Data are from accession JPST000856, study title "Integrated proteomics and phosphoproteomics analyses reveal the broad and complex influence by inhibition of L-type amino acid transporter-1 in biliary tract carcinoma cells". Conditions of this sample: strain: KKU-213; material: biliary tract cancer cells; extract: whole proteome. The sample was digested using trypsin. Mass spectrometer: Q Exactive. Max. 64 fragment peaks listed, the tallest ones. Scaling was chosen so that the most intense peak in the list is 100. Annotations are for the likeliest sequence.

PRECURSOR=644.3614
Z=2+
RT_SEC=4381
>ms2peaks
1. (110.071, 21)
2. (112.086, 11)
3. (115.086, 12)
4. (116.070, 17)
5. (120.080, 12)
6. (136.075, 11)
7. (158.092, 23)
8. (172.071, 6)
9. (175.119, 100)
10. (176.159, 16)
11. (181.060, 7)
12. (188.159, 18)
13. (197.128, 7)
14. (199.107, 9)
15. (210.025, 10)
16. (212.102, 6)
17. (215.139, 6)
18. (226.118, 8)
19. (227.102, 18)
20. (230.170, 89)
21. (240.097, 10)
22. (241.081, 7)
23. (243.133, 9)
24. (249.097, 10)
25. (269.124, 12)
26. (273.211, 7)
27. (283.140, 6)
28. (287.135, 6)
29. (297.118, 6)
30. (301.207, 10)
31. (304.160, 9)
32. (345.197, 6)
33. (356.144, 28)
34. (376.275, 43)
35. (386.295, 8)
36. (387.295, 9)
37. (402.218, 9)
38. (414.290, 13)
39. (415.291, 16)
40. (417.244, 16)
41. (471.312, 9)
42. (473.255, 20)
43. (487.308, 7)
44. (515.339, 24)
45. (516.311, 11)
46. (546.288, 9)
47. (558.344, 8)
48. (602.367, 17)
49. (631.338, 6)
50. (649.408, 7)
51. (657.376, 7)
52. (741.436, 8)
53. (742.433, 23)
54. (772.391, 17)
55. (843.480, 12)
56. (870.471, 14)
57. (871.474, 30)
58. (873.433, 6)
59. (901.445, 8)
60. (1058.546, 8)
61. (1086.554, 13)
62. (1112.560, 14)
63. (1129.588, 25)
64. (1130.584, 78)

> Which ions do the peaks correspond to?
175.119: y1
230.170: intact tag
158.092: y1-NH3
473.255: b3
516.311: y4
112.086: imm R-NH3
301.207: b1
901.445: b7
657.376: b5
273.211: a1
631.338: y5

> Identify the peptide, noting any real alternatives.
[TMT6plex]-AGDLAN[Deamidated]ELVR
Reliability: 99%
Other possibilities: nothing close

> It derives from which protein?
Tensin-3 (TNS3, Q68CZ2), residues 1226 to 1235.

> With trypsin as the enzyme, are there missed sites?
There are none.